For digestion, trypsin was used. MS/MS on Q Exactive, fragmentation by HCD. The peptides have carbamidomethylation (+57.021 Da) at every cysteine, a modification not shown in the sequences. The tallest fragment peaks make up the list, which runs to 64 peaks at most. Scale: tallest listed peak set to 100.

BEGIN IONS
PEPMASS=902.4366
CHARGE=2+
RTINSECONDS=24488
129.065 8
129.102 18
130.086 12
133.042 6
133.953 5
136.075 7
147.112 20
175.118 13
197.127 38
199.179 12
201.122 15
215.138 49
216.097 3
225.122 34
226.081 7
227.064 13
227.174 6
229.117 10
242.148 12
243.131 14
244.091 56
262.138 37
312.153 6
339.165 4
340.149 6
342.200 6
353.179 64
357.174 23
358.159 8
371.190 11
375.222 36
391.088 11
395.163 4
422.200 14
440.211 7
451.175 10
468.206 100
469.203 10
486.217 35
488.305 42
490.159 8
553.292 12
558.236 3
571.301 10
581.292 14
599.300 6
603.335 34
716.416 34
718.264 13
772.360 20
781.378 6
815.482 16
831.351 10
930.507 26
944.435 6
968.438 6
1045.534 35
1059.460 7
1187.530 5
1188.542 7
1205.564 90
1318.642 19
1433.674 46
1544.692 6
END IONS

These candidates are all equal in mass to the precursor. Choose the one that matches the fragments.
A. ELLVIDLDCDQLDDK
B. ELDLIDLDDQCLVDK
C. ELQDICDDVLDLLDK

Option C, ELQDICDDVLDLLDK. Matched b and y ion counts: 4 for A, 5 for B and 16 for C.

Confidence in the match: 99%
Peak annotations:
y1	147.112
y2	262.138
y3	375.222
y4	488.305
y5	603.335
y6	716.416
y7	815.482
y8	930.507
y9	1045.534
y10	1205.564
y11	1318.642
y12	1433.674
b2	243.131
b3	371.190
b4	486.217
b5	599.300
y1-H2O	129.102
y1-NH3	130.086
y10-NH3	1188.542
y13-NH3	1544.692
y13-H2O++	772.360
b2-H2O	225.122
b3-H2O	353.179
b4-H2O	468.206
b5-H2O	581.292
a2	215.138
a5	571.301
int. LL-CO	199.179
int. DI-CO	201.122
int. QD-CO	216.097
int. LL	227.174
int. DI	229.117
int. LQ	242.148
int. QD	244.091
int. LDL	342.200
int. LQD	357.174
int. CDD	391.088
int. CDDV	490.159
imm. C(cam)	133.042